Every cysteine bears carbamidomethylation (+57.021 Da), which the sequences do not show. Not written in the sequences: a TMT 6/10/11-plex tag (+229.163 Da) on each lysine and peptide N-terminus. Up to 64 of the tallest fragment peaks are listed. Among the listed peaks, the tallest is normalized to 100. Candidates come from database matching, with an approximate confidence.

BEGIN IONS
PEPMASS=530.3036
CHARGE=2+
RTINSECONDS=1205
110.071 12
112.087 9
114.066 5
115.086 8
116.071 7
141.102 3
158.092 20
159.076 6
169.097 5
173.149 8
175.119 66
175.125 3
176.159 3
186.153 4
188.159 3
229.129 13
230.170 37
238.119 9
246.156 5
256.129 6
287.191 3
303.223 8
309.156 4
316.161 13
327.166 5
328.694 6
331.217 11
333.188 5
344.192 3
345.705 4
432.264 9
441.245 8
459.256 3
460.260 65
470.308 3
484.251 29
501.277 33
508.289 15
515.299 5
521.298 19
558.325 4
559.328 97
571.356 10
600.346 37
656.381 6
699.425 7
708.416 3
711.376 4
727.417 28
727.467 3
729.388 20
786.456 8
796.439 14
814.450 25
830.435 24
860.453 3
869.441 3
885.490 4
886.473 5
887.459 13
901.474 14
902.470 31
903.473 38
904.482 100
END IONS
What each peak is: 559.33: b3, 175.12: y1, 460.26: b2, 600.35: y6, 230.17: intact tag, 501.28: y5, 484.25: y5-17, 727.42: b5, 814.45: b6, 158.09: y1-17, 729.39: y7, 521.30: parent-18^2+, 796.44: b6-18, 316.16: y3-17, 229.13: y2-17, 331.22: b1, 112.09: imm(R-17), 238.12: PAS-18 internal, 432.26: a2, 303.22: a1, 786.46: a6, 699.43: a5, 656.38: b4, 159.08: AS internal, 256.13: PAS internal, 327.17: PASA internal, 169.10: PA internal, 246.16: y2, 333.19: y3, 885.49: b7, 711.38: y7-18, 141.10: PA-28 internal
Peptide candidates: {"TEVPASAR": "99%"}
Formula: C42[13C]4H79N12[15N]O15 | Calculated mass: 1058.5923 Da | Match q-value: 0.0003 | Protein match: Meprin A subunit alpha (Mep1a, P28825) | Taxon: Mus musculus

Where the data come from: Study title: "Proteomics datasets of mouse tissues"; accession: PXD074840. The sample originates from Mus musculus. Conditions of this sample: strain: C57BL/6N; sex: male and female mixed in TMT set. Proteolytic enzyme: trypsin. Precursors were fragmented using HCD; instrument: Orbitrap Exploris 240.